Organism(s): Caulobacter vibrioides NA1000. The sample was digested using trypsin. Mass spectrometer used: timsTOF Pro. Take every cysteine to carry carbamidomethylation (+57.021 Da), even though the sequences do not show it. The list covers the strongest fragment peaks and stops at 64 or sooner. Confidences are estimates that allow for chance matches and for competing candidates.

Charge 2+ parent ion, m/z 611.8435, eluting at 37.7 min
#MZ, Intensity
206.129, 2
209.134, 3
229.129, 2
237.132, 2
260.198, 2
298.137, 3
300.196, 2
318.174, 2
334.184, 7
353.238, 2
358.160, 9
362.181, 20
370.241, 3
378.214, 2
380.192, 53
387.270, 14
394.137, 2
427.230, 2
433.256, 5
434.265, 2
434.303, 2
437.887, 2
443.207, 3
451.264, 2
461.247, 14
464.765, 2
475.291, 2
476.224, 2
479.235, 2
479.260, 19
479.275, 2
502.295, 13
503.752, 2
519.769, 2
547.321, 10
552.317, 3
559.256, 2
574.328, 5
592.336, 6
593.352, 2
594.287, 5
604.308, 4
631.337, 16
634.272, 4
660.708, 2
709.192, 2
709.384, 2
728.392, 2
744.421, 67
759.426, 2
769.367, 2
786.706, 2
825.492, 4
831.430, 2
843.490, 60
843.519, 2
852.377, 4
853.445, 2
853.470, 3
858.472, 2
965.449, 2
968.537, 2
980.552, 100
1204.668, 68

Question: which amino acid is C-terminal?
Arginine [R].

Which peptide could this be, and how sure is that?
  ELHVLEDVLR: 99%

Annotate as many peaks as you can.
237.132 = int. HV | 358.160 = int. LED | 362.181 = b3-H2O | 370.241 = y3-NH3 | 380.192 = b3 | 387.270 = y3 | 451.264 = a4 | 461.247 = b4-H2O | 479.260 = b4 | 502.295 = y4 | 547.321 = y9 2+ | 574.328 = b5-H2O | 631.337 = y5 | 744.421 = y6 | 843.490 = y7 | 980.552 = y8